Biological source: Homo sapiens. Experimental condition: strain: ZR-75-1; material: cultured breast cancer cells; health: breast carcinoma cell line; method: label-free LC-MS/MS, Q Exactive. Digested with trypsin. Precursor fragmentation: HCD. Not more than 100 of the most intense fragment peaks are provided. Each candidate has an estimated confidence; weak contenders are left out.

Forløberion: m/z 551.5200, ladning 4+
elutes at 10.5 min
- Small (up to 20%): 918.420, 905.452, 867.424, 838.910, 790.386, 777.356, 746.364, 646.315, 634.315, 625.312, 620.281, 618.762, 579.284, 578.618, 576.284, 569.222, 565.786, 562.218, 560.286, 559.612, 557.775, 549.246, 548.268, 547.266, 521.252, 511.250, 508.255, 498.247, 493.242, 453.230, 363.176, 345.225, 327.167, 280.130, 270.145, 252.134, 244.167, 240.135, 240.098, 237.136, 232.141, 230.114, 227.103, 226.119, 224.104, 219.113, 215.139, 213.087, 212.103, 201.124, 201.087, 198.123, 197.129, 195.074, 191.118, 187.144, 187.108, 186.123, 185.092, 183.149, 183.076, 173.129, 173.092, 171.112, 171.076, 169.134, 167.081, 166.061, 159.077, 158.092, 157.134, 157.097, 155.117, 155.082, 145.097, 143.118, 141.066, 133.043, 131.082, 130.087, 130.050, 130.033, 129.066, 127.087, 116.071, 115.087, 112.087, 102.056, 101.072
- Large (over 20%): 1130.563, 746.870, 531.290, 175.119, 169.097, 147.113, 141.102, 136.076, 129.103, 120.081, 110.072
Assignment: EAPATGPSPQHPQKMDGELGR
Est. probability: 99%
Alternatives: none found
Modified residues: none | Elemental formula: C92H147N29O32S | Mass error: +1.0 ppm | Share of listed intensity explained: 39% | Bond coverage: 14 of 20 | Source protein: Sharpin (SHARPIN, Q9H0F6) | Observed mass: 2202.051 Da
Identified fragments:
175.119	y1
232.141	y2
345.225	y3
531.290	y5
646.315	y6
777.356	y7
905.452	y8
453.230	y8++
1130.563	y10
565.786	y10++
634.315	y11++
746.870	y13++
498.247	y13+++
790.386	y14++
838.910	y15++
559.612	y15+++
867.424	y16++
578.618	y16+++
201.087	b2
620.281	b18+++
158.092	y1-NH3
508.255	y9-H2O++
625.312	y11-H2O++
183.076	b2-H2O
280.130	b3-H2O
102.056	a1
173.092	a2
270.145	a3
547.266	prec-NH3++++
212.103	ATG-H2O internal
230.114	ATG internal
240.135	APA internal
327.167	PATG internal
363.176	PQH internal
511.250	PATGPS internal
101.072	imm. Q
110.072	imm. H
112.087	imm. R-NH3